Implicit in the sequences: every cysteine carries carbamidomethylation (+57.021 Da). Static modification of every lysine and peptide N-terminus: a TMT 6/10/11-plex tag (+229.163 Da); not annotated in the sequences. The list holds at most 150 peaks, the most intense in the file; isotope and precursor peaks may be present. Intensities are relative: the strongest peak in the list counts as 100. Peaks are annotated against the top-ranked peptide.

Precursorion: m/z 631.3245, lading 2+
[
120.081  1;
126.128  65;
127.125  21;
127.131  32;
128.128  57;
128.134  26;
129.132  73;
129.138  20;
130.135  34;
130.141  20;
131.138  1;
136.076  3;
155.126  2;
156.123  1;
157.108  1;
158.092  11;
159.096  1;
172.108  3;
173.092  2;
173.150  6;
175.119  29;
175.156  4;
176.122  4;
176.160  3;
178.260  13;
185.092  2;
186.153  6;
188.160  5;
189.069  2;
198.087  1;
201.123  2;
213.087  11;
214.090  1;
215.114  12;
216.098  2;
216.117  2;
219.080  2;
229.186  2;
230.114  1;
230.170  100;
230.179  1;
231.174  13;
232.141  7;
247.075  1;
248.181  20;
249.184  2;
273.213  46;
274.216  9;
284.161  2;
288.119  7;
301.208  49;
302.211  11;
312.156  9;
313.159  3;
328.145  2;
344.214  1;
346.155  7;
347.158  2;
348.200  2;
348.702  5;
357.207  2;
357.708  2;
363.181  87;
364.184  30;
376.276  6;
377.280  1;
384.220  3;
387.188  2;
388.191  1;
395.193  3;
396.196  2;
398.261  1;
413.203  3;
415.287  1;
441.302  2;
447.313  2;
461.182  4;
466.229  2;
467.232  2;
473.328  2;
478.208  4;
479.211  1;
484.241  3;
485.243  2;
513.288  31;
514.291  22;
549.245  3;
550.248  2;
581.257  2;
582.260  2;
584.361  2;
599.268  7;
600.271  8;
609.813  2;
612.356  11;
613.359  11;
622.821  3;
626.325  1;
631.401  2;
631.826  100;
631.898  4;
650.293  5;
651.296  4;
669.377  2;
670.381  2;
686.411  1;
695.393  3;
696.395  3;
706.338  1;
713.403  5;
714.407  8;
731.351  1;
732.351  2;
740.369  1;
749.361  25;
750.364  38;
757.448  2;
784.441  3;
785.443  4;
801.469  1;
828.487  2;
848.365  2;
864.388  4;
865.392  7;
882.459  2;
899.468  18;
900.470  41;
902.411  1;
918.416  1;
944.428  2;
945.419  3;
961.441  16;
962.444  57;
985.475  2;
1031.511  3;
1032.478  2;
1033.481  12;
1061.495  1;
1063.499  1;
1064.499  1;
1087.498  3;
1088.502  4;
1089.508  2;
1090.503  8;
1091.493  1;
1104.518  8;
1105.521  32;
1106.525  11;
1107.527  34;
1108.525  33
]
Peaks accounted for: y1 at 175.12, y2 at 232.14, y3 at 363.18, y4 at 478.21, y5 at 549.25, y6 at 650.29, y7 at 749.36, y8 at 864.39, y9 at 961.44, b1 at 301.21, b2 at 398.26, b3 at 513.29, b4 at 612.36, b5 at 713.40, b6 at 784.44, b7 at 899.47, y1-H2O at 157.11, y1-NH3 at 158.09, y2-NH3 at 215.11, y3-NH3 at 346.16, y4-NH3 at 461.18, y7-H2O at 731.35, b5-H2O at 695.39, a1 at 273.21, a4 at 584.36, int TA at 173.09, int PD-CO at 185.09, int MG at 189.07, int VT at 201.12, int PD at 213.09, int DM-CO at 219.08, int DM at 247.08, int TAD at 288.12, int PDV at 312.16, int DVTA at 387.19, int PDVT at 413.20, int PDVTA at 484.24, int PDVTAD at 599.27, tag ion at 230.17, reporter ion at 126.13, reporter ion at 127.13, reporter ion at 127.13, reporter ion at 128.13, reporter ion at 128.13, reporter ion at 129.13, reporter ion at 129.14, reporter ion at 130.14, reporter ion at 130.14, reporter ion at 131.14, y1-NH3 iso1 at 159.10, y1 iso1 at 176.12, int PD iso1 at 214.09, y2-NH3 iso1 at 216.12, tag ion iso1 at 231.17, a1 iso1 at 274.22, b1 iso1 at 302.21, int PDV iso1 at 313.16, y3-NH3 iso1 at 347.16, y3 iso1 at 364.18, y4 iso1 at 479.21, b3 iso1 at 514.29, y5 iso1 at 550.25, y6 iso1 at 651.30
First choice: APDVTADMGR
How sure: 0.99
Mods: only the fixed ones
Elemental formula: C49[13C]4H89N14[15N]O18S
Theoretical neutral mass: 1260.6335 Da
Mass error: +0.7 ppm
Explained intensity: 62%
Bonds covered: 9 of 9
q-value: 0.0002
Order not shown by the fragments: none

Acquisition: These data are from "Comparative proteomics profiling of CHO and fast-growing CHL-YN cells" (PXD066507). Sample organism: Cricetulus griseus. The protein sample was treated with trypsin for digestion. Instrument: Orbitrap Fusion Lumos, HCD.